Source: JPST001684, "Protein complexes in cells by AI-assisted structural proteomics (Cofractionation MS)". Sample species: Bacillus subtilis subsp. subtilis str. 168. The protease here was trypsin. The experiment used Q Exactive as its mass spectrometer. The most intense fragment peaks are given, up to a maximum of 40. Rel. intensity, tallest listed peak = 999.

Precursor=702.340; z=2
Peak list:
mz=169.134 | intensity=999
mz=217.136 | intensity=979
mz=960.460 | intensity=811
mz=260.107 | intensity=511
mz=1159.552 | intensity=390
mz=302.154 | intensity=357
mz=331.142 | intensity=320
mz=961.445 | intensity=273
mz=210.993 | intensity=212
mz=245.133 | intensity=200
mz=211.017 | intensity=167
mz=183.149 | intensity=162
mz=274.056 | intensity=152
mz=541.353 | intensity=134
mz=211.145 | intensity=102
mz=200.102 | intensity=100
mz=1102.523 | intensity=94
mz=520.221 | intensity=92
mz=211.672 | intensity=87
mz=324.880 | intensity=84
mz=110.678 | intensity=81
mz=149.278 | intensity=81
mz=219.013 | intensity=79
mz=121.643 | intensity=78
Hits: {"IMGAAPITEDEEK": 0.90}
Elemental formula: C59H98N14O23S
Intensity explained: 63%
Backbone bonds with an ion: 4 of 12
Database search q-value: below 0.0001
From protein: Chorismate synthase (aroC, P31104)
Residues: 87-99
Observed mass: 1402.665 Da
Peak identities: 520.22 = y4, 960.46 = y8, 1102.52 = y10, 1159.55 = y11, 245.13 = b2, 302.15 = b3, 217.14 = a2, 183.15 = internal PI-CO, 200.10 = internal GAA, 211.15 = internal PI, 260.11 = internal MGA, 331.14 = internal MGAA